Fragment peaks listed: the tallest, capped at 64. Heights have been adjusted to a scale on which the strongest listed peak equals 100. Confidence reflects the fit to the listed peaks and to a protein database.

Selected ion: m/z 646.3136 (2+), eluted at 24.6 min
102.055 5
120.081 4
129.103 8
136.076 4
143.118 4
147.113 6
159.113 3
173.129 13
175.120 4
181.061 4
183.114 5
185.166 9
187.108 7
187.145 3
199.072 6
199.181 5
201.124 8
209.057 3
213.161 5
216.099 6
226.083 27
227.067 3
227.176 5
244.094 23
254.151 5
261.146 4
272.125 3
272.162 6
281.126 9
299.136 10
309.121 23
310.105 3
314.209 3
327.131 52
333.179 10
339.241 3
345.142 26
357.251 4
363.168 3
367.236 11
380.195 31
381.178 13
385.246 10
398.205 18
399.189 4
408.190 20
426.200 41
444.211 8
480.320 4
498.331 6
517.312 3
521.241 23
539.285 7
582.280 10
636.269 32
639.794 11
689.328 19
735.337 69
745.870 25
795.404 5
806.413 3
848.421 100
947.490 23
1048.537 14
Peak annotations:
147.113	y1
333.179	y3
521.241	y5
636.269	y6
735.337	y7
848.421	y8
947.490	y9
1048.537	y10
244.094	b2
345.142	b3
444.211	b4
129.103	y1-H2O
226.083	b2-H2O
227.067	b2-NH3
327.131	b3-H2O
426.200	b4-H2O
539.285	b5-H2O
102.055	a1
216.099	a2
173.129	internal TV-CO
183.114	internal TV-H2O
185.166	internal VI-CO
201.124	internal TV
213.161	internal VI
272.125	internal VDG
314.209	internal TVI
Match: ENTVIVDGMGEK
Est. probability: 0.99
Calculated monoisotopic mass: 1290.6126 Da
Backbone bonds with an ion: 8 of 11
Precursor neutral mass: 1290.613 Da
Residues whose order the peaks leave open: E1-N2, G8-M9, G10-E11

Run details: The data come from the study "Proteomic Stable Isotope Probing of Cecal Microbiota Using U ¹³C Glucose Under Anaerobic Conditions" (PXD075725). Sample conditions: organism: mouse cecal microbiota; treatment: 100% U-13C glucose labelling; medium: deoxygenated M9 medium with 0.3 g/L sodium thioglycolate; setting: anaerobic incubation. The digestion used trypsin. Fragmentation: HCD; instrument: Orbitrap Fusion Lumos.